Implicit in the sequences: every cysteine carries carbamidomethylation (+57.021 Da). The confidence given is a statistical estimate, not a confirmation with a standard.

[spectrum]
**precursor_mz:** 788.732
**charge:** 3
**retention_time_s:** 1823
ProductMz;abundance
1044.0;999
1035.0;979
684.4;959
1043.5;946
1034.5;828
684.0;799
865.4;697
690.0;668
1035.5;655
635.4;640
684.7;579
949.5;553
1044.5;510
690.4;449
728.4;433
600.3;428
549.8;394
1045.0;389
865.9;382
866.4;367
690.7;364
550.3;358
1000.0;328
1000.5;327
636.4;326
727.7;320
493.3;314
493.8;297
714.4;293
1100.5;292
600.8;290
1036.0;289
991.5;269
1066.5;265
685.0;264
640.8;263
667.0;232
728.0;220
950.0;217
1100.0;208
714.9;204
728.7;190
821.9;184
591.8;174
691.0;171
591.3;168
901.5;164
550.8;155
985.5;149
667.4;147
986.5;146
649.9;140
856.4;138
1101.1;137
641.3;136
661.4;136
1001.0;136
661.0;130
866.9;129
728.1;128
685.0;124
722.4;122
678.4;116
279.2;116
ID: GTREPDTEVITVEKSSPATSLF [near certain]
PTMs: none
Monoisotopic mass: 2363.1856 Da
Backbone bonds with an ion: 11 of 21
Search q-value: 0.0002
Neutral mass: 2363.174 Da
Residues the ladder does not order: G1-V9, K14-S15, P17-A18
Ions assigned: y2 at 279.2 | b9++ at 493.3 | b10++ at 549.8 | b11-H2O++ at 591.3 | b11++ at 600.3 | y6 at 635.4 | y6 iso1 at 636.4 | b12-H2O++ at 640.8 | b12++ at 649.9 | y13++ at 690.4 | b13++ at 714.4 | y7 at 722.4 | b15++ at 821.9 | b16-H2O++ at 856.4 | b16++ at 865.4 | b18++ at 949.5 | b9 at 985.5 | b19++ at 1000.0 | b20++ at 1044.0 | y10 at 1066.5 | b21++ at 1100.5

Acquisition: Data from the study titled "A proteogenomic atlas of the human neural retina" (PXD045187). Species of origin: Homo sapiens. Experimental condition: material: neural retina; clinical group: healthy (no visual impairment). Enzyme used for proteolysis: chymotrypsin. MS used: timsTOF Pro 2. Low-resolution MS/MS; allow 0.5 m/z on fragment masses.